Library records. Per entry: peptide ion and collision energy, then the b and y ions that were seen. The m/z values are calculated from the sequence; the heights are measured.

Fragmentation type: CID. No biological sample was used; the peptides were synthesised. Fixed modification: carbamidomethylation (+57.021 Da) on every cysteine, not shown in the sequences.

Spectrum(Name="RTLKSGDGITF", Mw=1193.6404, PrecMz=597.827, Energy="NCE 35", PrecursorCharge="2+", mz=np.array([1038.547,1029.569,937.499,928.521,824.415,815.437,758.416,696.320,643.389,609.288,586.367,552.266,515.288,499.335,469.253,464.764,437.239,408.222,380.218,379.711,371.240,322.198,293.687,267.134,258.156]), rel_int=np.array([4,4,2,100,7,16,86,7,10,3,10,4,71,67,2,60,7,6,28,28,41,2,1,67,7]), ion=["y10","b10","y9","b9","y8","b8","b7","y7","b6","y6","b5","y5","b10^2","b4","y9^2","b9^2","y4","b8^2","y3","b7^2","b3","b6^2","b5^2","y2","b2"])

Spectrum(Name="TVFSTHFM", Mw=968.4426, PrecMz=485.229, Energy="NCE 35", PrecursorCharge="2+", mz=np.array([868.402,820.399,769.334,673.330,622.265,536.271,535.233,435.224,434.705,434.186,410.703,385.171,348.192,337.169,297.127,201.123,150.058]), rel_int=np.array([1,1,100,1,9,1,2,1,1,1,1,8,4,1,1,28,1]), ion=["y7","b7","y6","b6","y5","b5","y4","b4","y7^2","y3","b7^2","y6^2","b3","b6^2","y2","b2","y1"])

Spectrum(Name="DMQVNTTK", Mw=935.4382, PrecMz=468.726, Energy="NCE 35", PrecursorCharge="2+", mz=np.array([821.419,790.340,690.378,689.292,588.245,562.320,474.202,463.251,411.213,375.133,349.208,345.693,248.160,247.075,232.129,147.113]), rel_int=np.array([1,3,100,5,6,87,6,40,14,55,11,25,10,29,1,3]), ion=["y7","b7","y6","b6","b5","y5","b4","y4","y7^2","b3","y3","y6^2","y2","b2","y4^2","y1"])

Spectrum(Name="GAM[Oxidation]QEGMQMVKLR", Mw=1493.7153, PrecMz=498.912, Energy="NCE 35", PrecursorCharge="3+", mz=np.array([1219.629,1079.432,980.363,962.527,905.506,849.323,774.465,721.264,683.836,660.809,646.407,610.318,604.267,590.224,546.289,533.202,515.366,481.767,453.257,416.298,404.160,387.736,323.707,288.203,276.101,258.187,208.653,175.119]), rel_int=np.array([1,1,1,1,1,2,1,7,82,2,3,100,1,2,43,8,4,85,12,4,7,6,4,1,10,3,1,3]), ion=["y10","b10","b9","y8","y7","b8","y6","b7","y11^2","b12^2","y5","y10^2","b11^2","b6","y9^2","b5","y4","y8^2","y7^2","y3","b4","y6^2","y5^2","y2","b3","y4^2","y3^2","y1"])

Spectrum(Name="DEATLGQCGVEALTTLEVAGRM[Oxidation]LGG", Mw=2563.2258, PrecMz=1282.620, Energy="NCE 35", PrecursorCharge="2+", mz=np.array([1977.973,1958.938,1887.900,1849.915,1788.832,1689.884,1659.789,1632.863,1546.705,1533.794,1445.658,1404.752,1344.610,1333.714,1245.104,1231.526,1220.630,1216.593,1160.585,1160.489,1160.051,1125.067,1119.583,1086.534,1074.543,1031.446,1018.535,989.490,932.378,925.461,905.451,875.356,845.446,776.408,767.401,715.326,677.340,667.361,606.303,587.267,549.281,530.246,417.162,393.180]), rel_int=np.array([2,11,14,21,12,24,11,5,6,51,13,45,20,37,7,16,100,27,42,42,8,13,58,4,24,14,69,7,3,1,76,8,3,38,1,6,54,1,42,2,5,2,2,2]), ion=["y19","b19","b18","y18","b17","y17","b16","y16","b15","y15","b14","y14","b13","y13","b24^2","b12","y12","b23^2","y23^2","b11","b22^2","y22^2","y11","b21^2","y21^2","b10","y10","y19^2","b9","y18^2","y9","b8","y17^2","y8","y15^2","b7","y7","y13^2","y6","b6","y5","b5","b4","y4"])

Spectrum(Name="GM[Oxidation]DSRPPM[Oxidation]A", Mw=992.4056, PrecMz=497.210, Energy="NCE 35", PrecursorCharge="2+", mz=np.array([904.365,789.356,757.330,674.329,660.277,587.297,563.224,468.699,452.686,431.196,407.123,395.182,379.169,337.668,334.143,330.642,320.091,237.090,205.064]), rel_int=np.array([1,87,1,23,2,18,100,7,67,100,14,1,2,1,4,1,14,1,21]), ion=["b8","y7","b7","y6","b6","y5","b5","y8^2","b8^2","y4","b4","y7^2","b7^2","y6^2","y3","b6^2","b3","y2","b2"])

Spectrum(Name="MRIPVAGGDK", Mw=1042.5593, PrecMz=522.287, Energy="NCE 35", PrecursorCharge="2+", mz=np.array([912.526,897.461,782.434,756.425,725.413,668.391,643.341,597.354,546.288,498.286,456.767,449.234,447.220,401.233,391.721,378.716,376.183,363.210,334.699,322.174,319.161,299.181,288.149,262.140,224.114,147.113]), rel_int=np.array([1,100,28,42,23,49,52,47,5,5,5,3,40,19,3,1,32,2,1,1,9,1,30,11,1,2]), ion=["y9","b9","b8","y8","b7","b6","y7","b5","y6","b4","y9^2","b9^2","y5","b3","b8^2","y8^2","y4","b7^2","b6^2","y7^2","y3","b5^2","b2","y2","y5^2","y1"])

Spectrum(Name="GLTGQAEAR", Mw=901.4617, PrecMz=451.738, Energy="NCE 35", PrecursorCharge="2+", mz=np.array([732.363,728.357,657.320,631.316,574.294,528.278,457.241,446.236,423.227,375.199,366.685,329.182,316.162,287.651,272.160,246.156,223.622,175.119,171.113]), rel_int=np.array([45,10,11,43,15,15,1,42,10,14,100,7,5,5,25,18,1,13,9]), ion=["y7","b8","b7","y6","y5","b6","b5","y4","y8^2","y3","y7^2","b4","y6^2","y5^2","b3","y2","y4^2","y1","b2"])

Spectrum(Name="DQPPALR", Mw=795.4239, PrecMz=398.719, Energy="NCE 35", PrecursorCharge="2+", mz=np.array([681.404,622.320,553.346,509.235,456.293,438.198,359.240,341.206,341.146,288.203,277.176,244.093,175.119]), rel_int=np.array([1,1,100,1,4,1,1,2,2,1,25,52,1]), ion=["y6","b6","y5","b5","y4","b4","y3","y6^2","b3","y2","y5^2","b2","y1"])

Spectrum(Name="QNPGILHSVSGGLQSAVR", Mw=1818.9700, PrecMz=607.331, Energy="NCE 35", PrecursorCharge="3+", mz=np.array([1197.633,1147.585,1090.564,1060.575,1033.542,973.543,946.510,874.474,847.442,823.436,789.442,787.442,773.902,760.410,740.915,738.384,730.421,712.404,673.399,655.862,630.838,623.351,599.320,574.296,560.315,545.786,530.791,517.275,510.267,487.275,473.759,437.741,432.257,424.225,397.183,394.225,365.714,345.224,340.162,337.203,274.187,243.109,175.119,173.116]), rel_int=np.array([1,1,1,7,1,6,4,41,3,6,100,25,8,9,5,7,16,4,11,32,5,2,15,7,41,13,6,6,9,4,9,10,32,1,1,7,1,9,1,2,5,10,2,1]), ion=["y12","b12","b11","y11","b10","y10","b9","y9","b8","b17^2","y16^2","y8","b16^2","b7","y15^2","b15^2","y7","y14^2","y6","y13^2","b13^2","b6","y12^2","b12^2","y5","b11^2","y11^2","b10^2","b5","y10^2","b9^2","y9^2","y4","b8^2","b4","y8^2","y7^2","y3","b3","y6^2","y2","b2","y1","y3^2"])

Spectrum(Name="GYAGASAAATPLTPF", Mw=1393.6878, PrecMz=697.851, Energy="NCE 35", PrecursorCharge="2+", mz=np.array([1229.616,1174.610,1132.563,1103.573,1031.516,975.515,918.432,888.483,821.379,817.445,746.408,720.331,675.371,649.294,578.257,574.324,507.220,477.271,420.188,364.187,349.151,292.129,263.139,221.092]), rel_int=np.array([3,1,100,5,21,16,1,2,62,23,16,31,63,20,17,66,2,1,9,13,1,2,48,1]), ion=["b14","y13","b13","y12","b12","y10","b11","y9","b10","y8","y7","b9","y6","b8","b7","y5","b6","y4","b5","y3","b4","b3","y2","b2"])

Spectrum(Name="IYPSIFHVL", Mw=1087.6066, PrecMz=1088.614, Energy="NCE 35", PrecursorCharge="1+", mz=np.array([975.530,957.519,858.451,812.466,721.392,715.414,628.382,574.324,515.298,461.239,368.229]), rel_int=np.array([3,100,28,36,3,1,2,1,6,1,5]), ion=["y8","b8","b7","y7","b6","y6","y5","b5","y4","b4","y3"])

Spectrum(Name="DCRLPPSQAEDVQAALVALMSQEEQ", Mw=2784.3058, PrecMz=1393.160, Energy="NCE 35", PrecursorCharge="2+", mz=np.array([1368.621,1335.647,1320.126,1289.641,1269.553,1255.631,1255.604,1218.604,1191.083,1154.526,1147.566,1127.054,1083.538,1034.482,1025.483,1018.018,961.475,954.446,935.414,925.957,876.423,864.377,826.388,819.881,784.362,751.293,748.844,739.356,642.303,620.252,545.250,533.220,432.166]), rel_int=np.array([49,23,38,14,40,43,43,18,3,33,49,4,25,43,15,20,21,19,100,6,3,50,8,2,3,42,3,1,9,28,30,6,7]), ion=["b12","y24^2","b24^2","y12","b11","y23^2","b23^2","y11","b22^2","b10","y10","b21^2","b20^2","y9","b9","b19^2","b18^2","b8","y8","b17^2","b16^2","y7","b7","b15^2","b14^2","y6","b13^2","b6","b5","y5","b4","y4","b3"])

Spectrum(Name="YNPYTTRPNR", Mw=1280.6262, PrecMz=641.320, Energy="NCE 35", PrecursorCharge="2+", mz=np.array([1107.522,1004.527,993.479,907.474,896.426,744.411,740.325,559.789,554.265,542.316,538.230,502.767,497.243,448.717,386.215,375.166,372.709,322.185,289.162,278.114]), rel_int=np.array([14,10,1,3,15,5,1,15,1,4,2,100,1,1,21,2,1,1,1,10]), ion=["b9","y8","b8","y7","b7","y6","b6","y9^2","b9^2","y4","b4","y8^2","b8^2","b7^2","y3","b3","y6^2","y5^2","y2","b2"])